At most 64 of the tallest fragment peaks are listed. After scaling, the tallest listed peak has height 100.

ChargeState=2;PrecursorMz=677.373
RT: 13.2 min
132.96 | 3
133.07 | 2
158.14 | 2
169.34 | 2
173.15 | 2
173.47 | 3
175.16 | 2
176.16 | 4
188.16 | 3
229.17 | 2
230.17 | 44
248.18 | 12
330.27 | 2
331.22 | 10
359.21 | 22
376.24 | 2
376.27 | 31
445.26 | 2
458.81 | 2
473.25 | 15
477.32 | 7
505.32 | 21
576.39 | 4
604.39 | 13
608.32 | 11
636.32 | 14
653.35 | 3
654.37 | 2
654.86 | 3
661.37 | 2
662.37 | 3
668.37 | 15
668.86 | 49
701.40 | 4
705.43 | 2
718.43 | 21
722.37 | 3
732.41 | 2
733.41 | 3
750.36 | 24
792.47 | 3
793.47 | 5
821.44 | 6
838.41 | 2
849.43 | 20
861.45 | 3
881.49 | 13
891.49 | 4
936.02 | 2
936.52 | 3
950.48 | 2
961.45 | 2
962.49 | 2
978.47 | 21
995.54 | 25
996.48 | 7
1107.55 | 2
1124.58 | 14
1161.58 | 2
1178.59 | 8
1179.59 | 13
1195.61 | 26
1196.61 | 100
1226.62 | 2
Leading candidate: [TMT6plex]-ENYNVEK[TMT6plex] (prob. 0.99)
Monoisotopic mass: 1352.7342 Da
Explained intensity: 59%
From protein: Cholesterol oxidase (CTHT_0027980, G0S7F7)
Protein positions: 1084-1090
Neutral mass: 1352.731 Da
Peak assignments: 230.17 whole tag, 331.22 a_1, 359.21 b_1, 376.27 y_1, 445.26 a_2, 473.25 b_2, 505.32 y_2, 604.39 y_3, 608.32 a_3, 636.32 b_3, 668.37 prec-H2O(2+), 668.86 prec-NH3(2+), 701.40 y_4-NH3, 718.43 y_4, 722.37 a_4, 750.36 b_4, 821.44 a_5, 849.43 b_5, 881.49 y_5, 950.48 a_6, 961.45 b_6-NH3, 978.47 b_6, 995.54 y_6

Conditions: The sample was obtained from Thermochaetoides thermophila. The sample: strain: CGMCC 3.17990; material: mycelium; medium: CCM medium; time: 3 days growth; temperature: 30, 50 and 55 °C mixed in one TMT set; fraction: 8. Proteolytic enzyme: trypsin. The instrument in this experiment was Q Exactive Plus; ions were fragmented by HCD.